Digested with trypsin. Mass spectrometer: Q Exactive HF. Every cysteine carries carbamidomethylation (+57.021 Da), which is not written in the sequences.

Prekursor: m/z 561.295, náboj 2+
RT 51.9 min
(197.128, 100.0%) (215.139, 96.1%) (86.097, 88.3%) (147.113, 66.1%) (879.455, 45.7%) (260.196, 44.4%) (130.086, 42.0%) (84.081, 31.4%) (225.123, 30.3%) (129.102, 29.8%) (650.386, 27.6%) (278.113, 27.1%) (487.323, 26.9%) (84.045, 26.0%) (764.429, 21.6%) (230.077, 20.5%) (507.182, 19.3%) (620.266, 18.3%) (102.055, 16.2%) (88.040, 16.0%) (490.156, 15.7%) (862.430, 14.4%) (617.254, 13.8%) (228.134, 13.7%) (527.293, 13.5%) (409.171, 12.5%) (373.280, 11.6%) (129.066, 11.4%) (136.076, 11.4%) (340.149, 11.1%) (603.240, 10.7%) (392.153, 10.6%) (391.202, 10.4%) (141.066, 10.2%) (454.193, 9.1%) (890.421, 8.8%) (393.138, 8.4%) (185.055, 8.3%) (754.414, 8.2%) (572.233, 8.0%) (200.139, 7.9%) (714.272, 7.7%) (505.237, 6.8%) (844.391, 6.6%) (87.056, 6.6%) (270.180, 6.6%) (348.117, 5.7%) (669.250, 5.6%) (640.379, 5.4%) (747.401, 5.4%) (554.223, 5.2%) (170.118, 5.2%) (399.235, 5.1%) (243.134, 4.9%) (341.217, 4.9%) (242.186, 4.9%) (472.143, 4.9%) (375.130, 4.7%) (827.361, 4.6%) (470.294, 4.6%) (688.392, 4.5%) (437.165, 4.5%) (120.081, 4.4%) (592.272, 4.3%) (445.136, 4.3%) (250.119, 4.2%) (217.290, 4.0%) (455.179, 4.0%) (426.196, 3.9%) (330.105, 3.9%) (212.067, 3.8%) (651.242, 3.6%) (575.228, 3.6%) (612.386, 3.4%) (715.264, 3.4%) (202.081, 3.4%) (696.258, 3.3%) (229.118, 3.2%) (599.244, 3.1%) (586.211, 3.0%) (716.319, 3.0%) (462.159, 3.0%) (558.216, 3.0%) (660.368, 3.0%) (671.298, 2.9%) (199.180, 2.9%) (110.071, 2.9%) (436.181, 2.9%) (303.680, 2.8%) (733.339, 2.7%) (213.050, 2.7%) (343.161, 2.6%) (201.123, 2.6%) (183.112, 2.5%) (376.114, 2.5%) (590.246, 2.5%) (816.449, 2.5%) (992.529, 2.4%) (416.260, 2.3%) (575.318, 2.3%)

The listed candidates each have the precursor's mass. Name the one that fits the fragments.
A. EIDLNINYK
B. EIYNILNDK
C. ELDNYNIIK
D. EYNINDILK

Answer: C
Totals of matched b and y ions: 5 for A, 4 for B, 8 for C and 4 for D.

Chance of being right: 0.99
Identified fragments: 147.113 = y1, 260.196 = y2, 373.280 = y3, 487.323 = y4, 650.386 = y5, 764.429 = y6, 879.455 = y7, 243.134 = b2, 129.102 = y1-H2O, 130.086 = y1-NH3, 242.186 = y2-H2O, 470.294 = y4-NH3, 747.401 = y6-NH3, 862.430 = y7-NH3, 225.123 = b2-H2O, 340.149 = b3-H2O, 454.193 = b4-H2O, 455.179 = b4-NH3, 617.254 = b5-H2O, 102.055 = a1, 215.139 = a2, 200.139 = internal NI-CO, 201.123 = internal LD-CO, 202.081 = internal DN-CO, 228.134 = internal NI, 229.118 = internal LD, 230.077 = internal DN, 250.119 = internal NY-CO, 278.113 = internal NY, 341.217 = internal NII, 343.161 = internal LDN, 392.153 = internal NYN, 393.138 = internal DNY, 505.237 = internal NYNI, 507.182 = internal DNYN, 84.045 = immonium E-H2O, 84.081 = immonium K-NH3, 86.097 = immonium L/I, 87.056 = immonium N, 88.040 = immonium D, 136.076 = immonium Y
Likely co-fragmented peptide: RLEQINLQLNQSVK/3 at m/z 561.66, with 399.235 = b3, 527.293 = b4, 575.318 = y5, 640.379 = b5, 688.392 = y6, 754.414 = b6